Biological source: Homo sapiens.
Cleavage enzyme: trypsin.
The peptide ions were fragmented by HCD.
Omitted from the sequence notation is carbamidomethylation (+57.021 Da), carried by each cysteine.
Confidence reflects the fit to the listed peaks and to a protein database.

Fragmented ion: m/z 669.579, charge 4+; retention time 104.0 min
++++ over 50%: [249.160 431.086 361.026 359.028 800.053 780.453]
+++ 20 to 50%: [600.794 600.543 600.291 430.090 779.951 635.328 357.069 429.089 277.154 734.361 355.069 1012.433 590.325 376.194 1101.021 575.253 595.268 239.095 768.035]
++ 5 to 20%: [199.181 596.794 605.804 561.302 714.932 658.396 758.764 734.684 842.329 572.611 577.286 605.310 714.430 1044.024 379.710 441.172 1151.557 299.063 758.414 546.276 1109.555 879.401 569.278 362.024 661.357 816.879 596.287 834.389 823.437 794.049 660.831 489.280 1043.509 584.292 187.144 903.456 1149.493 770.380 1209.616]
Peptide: YLPTDTLLNHMLIHGLSCPYCR at M+1
Probability correct: 50%
Alternatives: YLPTDTLLN[+0.9840]HMLIHGLSCPYCR [35%]
A deamidated peptide is hard to tell from a heavier isotope of the unmodified one.
Protein: Activity-dependent neuroprotector homeobox protein (ADNP, Q9H2P0); Taxon: Homo sapiens; Observed mass: 2674.287 Da (M+1 peak)
Marked peaks, assuming the first: y4 = 595.268, y6 = 842.329, y8 = 1012.433, y9 = 1149.493, y9 2+ = 575.253, y14 2+ = 879.401, y20 3+ = 800.053, y20 4+ = 600.291, b2 = 277.154, a2 = 249.160, y20 4+ isotope = 600.543, y20 4+ 2nd isotope = 600.794